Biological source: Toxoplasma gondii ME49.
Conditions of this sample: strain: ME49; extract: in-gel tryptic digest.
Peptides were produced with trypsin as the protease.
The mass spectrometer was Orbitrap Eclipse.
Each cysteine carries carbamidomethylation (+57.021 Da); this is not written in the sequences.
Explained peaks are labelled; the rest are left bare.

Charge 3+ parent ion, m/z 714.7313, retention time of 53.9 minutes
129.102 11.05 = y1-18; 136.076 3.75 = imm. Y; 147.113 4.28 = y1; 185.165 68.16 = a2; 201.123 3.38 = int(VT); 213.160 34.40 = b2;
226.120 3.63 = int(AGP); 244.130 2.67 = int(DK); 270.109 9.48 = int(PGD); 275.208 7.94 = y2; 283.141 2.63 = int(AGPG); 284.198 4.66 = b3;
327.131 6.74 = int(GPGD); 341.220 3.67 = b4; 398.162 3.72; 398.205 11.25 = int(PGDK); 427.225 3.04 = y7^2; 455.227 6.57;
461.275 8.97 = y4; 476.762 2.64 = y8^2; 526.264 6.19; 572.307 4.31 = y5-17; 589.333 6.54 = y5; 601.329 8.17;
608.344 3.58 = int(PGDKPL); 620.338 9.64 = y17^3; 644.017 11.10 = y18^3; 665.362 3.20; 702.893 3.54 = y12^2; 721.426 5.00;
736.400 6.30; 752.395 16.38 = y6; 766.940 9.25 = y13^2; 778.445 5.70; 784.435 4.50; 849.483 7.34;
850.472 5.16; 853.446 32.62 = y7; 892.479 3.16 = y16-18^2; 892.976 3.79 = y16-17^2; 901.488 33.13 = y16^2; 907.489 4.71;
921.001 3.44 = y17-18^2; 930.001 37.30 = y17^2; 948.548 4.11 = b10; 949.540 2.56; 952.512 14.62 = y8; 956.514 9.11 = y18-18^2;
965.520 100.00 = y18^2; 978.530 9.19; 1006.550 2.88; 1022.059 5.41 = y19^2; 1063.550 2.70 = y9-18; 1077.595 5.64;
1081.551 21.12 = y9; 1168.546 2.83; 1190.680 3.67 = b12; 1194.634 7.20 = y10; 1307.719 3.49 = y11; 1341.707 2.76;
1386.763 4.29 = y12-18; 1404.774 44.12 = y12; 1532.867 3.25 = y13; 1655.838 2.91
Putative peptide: VIAGPGDKPLIEVTYQGEKK
ID confidence: high, 99%
PTMs: none; Formula: C97H160N24O30; Calculated monoisotopic mass: 2141.1732 Da; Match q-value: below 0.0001; Protein match: Heat shock protein HSP70 (HSP70, A0A125YXI9); Taxon: Toxoplasma gondii; Precursor neutral mass: 2141.172 Da; Stretches of unproven order: P5-D7, G17-E18